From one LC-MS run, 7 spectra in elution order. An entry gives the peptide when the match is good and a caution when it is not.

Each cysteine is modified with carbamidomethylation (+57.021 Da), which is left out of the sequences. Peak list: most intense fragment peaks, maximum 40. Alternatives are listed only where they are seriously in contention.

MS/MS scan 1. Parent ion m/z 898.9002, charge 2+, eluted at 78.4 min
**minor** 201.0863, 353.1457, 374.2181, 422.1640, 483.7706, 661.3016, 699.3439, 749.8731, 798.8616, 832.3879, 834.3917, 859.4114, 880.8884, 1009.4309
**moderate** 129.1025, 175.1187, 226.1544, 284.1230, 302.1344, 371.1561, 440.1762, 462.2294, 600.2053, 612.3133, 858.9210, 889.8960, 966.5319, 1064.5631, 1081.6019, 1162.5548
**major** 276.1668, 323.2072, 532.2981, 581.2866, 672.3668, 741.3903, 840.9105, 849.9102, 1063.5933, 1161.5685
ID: EATSSCPPKS(ph)PLGETR (confident)
Molecular formula: C70H118N21O30PS
Theoretical neutral mass: 1795.7812 Da
Share of listed intensity explained: 78%
Backbone bonds with an ion: 8 of 15
Residues the ladder does not order: E1-A2, P7-S10, P11-L12, G13-E14
Marked peaks:
175.1187 y1
201.0863 b2
226.1544 internal PK
276.1668 y2
284.1230 b3-18
302.1344 b3
323.2072 internal PPK
371.1561 b4-18
462.2294 y4
483.7706 y9-98^2
532.2981 y10-98^2
581.2866 y10^2
612.3133 y11-98^2
661.3016 y11^2
672.3668 y6
699.3439 y13-98^2
741.3903 y7-98
749.8731 y14-98^2
798.8616 y14^2
849.9102 precursor-98^2
889.8960 precursor-18^2
966.5319 y9-98
1063.5933 y10-98
1161.5685 y10

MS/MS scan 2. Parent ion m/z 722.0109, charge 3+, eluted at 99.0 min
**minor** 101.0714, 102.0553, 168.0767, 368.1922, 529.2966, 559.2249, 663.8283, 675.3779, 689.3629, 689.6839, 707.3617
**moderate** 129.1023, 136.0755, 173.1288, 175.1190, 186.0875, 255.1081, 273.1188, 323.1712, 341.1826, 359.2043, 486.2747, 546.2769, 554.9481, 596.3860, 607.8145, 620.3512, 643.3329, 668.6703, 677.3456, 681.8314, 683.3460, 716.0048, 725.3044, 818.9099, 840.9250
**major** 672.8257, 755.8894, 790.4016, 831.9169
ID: QGSITS(ph)PQANEQSVTPQRR (confident)
Molecular formula: C84H143N30O35P
Theoretical neutral mass: 2163.0070 Da
Share of listed intensity explained: 35%
Backbone bonds with an ion: 8 of 18
Residues the ladder does not order: Q1-G2, I4-S6, N10-E11, Q12-R18
Marked peaks:
101.0714 a1
102.0553 Imm-E
168.0767 b2-18
175.1190 y1
186.0875 b2
255.1081 b3-18
273.1188 b3
368.1922 b4-18
486.2747 y8^2
607.8145 y10^2
643.3329 y11^2
707.3617 y12^2
716.0048 precursor-18^3
755.8894 y13^2
790.4016 y14-98^2
840.9250 y15-98^2

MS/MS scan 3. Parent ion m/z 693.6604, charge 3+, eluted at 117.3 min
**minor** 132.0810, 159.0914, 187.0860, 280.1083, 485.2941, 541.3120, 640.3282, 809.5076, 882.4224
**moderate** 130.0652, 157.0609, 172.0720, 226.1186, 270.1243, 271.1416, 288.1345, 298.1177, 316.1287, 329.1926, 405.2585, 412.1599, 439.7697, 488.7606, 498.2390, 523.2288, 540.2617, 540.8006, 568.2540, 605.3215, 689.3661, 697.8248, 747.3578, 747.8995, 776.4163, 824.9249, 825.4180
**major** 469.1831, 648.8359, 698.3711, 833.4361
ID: EWNGVVSESDS(ph)PVKRPGR (confident)
Molecular formula: C85H136N27O32P
Theoretical neutral mass: 2077.9582 Da
Share of listed intensity explained: 75%
Backbone bonds with an ion: 7 of 17
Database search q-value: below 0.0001
Residues the ladder does not order: E1-W2, N3-V5, S7-D10, P12-K14, P16-R18
Marked peaks:
159.0914 Imm-W
172.0720 internal NG
271.1416 internal NGV
288.1345 a2
298.1177 b2-18
316.1287 b2
329.1926 y3
405.2585 y7^2
412.1599 b3-18
439.7697 y8-98^2
469.1831 b4-18
485.2941 y4
488.7606 y8^2
540.8006 y10-98^2
568.2540 b5-18
605.3215 y11-98^2
648.8359 y12-98^2
697.8248 y12^2
698.3711 y13-98^2
747.3578 y13^2
747.8995 y14-98^2
776.4163 y15-98^2
809.5076 y7
833.4361 y16-98^2
882.4224 y16^2

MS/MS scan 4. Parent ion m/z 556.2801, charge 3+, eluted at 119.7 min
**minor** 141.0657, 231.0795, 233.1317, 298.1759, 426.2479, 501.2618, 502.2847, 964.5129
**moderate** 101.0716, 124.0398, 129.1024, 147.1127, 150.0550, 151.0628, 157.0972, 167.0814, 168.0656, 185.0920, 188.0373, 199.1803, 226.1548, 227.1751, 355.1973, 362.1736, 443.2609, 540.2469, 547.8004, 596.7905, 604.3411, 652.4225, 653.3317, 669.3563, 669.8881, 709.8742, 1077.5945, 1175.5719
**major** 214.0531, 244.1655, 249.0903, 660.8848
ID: TM(ox)LLLSRS(ph)PEAQPK (likely) / TM(ox)LLLS(ph)RSPEAQPK (unlikely)
The peaks do not settle the modification site.
Marked peaks (top candidate):
101.0716 Imm-Q
129.1024 y1-18
147.1127 y1
185.0920 b2-64
199.1803 internal LL-28
226.1548 y2-18
227.1751 internal LL
231.0795 b2-18
244.1655 y2
249.0903 b2
298.1759 b3-64
355.1973 y3-17
362.1736 b3
443.2609 y4
540.2469 y9^2
547.8004 y10-98^2
596.7905 y10^2
604.3411 y11-98^2
653.3317 y11^2
660.8848 y12-98^2
669.3563 y6
709.8742 y12^2

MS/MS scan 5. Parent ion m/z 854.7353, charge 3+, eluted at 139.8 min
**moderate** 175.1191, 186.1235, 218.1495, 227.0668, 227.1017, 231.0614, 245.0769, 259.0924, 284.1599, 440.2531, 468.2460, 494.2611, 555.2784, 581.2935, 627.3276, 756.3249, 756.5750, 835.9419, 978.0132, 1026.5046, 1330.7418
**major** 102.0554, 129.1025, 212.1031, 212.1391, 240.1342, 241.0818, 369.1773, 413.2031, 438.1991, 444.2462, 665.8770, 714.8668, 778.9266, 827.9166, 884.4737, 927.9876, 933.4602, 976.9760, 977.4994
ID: TS(ph)LEVSPNPEPPEKPVRT(ph)PEAK (likely) / T(ph)SLEVSPNPEPPEKPVRT(ph)PEAK (unlikely)
The peaks do not settle the modification site.
Marked peaks (top candidate):
102.0554 Imm-E
129.1025 y1-18
212.1031 internal PN
218.1495 y2
227.1017 internal PE
284.1599 b3-98
413.2031 b4-98
438.1991 internal PNPE
440.2531 y8-98^2
444.2462 y4
665.8770 y12-98^2
714.8668 y12^2
778.9266 y14-98^2
827.9166 y14^2
835.9419 y15-98^2
884.4737 y16-98^2
927.9876 y17-98^2
933.4602 y16^2
976.9760 y17^2
1026.5046 y18^2
1330.7418 y12-98

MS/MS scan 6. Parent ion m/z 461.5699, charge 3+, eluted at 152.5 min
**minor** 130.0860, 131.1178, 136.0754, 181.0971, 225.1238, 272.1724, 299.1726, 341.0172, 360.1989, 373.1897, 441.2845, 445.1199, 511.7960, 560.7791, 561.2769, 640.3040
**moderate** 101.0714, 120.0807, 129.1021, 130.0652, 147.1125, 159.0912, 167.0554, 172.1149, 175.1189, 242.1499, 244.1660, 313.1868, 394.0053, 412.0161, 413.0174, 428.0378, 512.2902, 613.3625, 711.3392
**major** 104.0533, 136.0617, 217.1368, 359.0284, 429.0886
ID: MLQWLATKS(ph)PK (probable)
Molecular formula: C60H100N15O18PS
Theoretical neutral mass: 1381.6829 Da
Share of listed intensity explained: 37%
Backbone bonds with an ion: 5 of 10
Residues the ladder does not order: M1-Q3, W4-L5, T7-S9
Marked peaks:
101.0714 Imm-Q
104.0533 Imm-M
129.1021 y1-18
130.0860 y1-17
147.1125 y1
159.0912 Imm-W
217.1368 a2
244.1660 y2
313.1868 y3-98
373.1897 b3
441.2845 y4-98
560.7791 y9-18^2
561.2769 y9-17^2
613.3625 y6-98
640.3040 y5
711.3392 y6

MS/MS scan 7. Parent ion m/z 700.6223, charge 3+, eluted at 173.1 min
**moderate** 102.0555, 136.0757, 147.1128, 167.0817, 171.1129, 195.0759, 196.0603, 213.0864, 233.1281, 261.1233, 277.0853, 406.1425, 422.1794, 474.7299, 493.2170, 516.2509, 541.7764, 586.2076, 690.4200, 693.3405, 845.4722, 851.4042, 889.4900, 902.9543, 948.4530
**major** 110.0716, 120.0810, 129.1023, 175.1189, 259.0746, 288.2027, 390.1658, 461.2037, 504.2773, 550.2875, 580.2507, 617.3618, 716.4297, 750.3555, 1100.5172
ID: EM(ox)FPYEAST(ph)PTGISASCR (probable) / EM(ox)FPYEAS(ph)TPTGISASCR (unlikely)
The peaks do not settle the modification site.
Molecular formula: C85H131N22O34PS2
Theoretical neutral mass: 2098.8377 Da
Share of listed intensity explained: 54%
Backbone bonds with an ion: 9 of 17
Residues the ladder does not order: E1-M2, F3-T9, S16-C17
Marked peaks (top candidate):
102.0555 a1
120.0810 Imm-F
136.0757 Imm-Y
171.1129 internal GI
175.1189 y1
213.0864 b2-64
233.1281 internal PY-28
259.0746 b2-18
261.1233 internal PY
277.0853 b2
390.1658 internal PYE
406.1425 b3-18
422.1794 y3
461.2037 internal PYEA
474.7299 y9^2
493.2170 y4
516.2509 y10-98^2
580.2507 y5
693.3405 y6
750.3555 y7
851.4042 y8
948.4530 y9

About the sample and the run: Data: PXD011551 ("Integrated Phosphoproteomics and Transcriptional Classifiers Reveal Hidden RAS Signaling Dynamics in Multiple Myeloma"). The specimen is from Homo sapiens. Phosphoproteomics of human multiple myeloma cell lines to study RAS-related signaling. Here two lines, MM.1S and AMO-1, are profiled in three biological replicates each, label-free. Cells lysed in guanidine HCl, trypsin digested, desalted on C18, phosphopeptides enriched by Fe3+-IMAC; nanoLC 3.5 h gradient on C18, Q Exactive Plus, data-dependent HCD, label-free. Sample conditions: health: multiple myeloma; strain: MM.1S; extract: phosphopeptide enrichment (Fe3+-IMAC). enzyme=trypsin. Instrument used: Q Exactive Plus. Fragmentation used: HCD.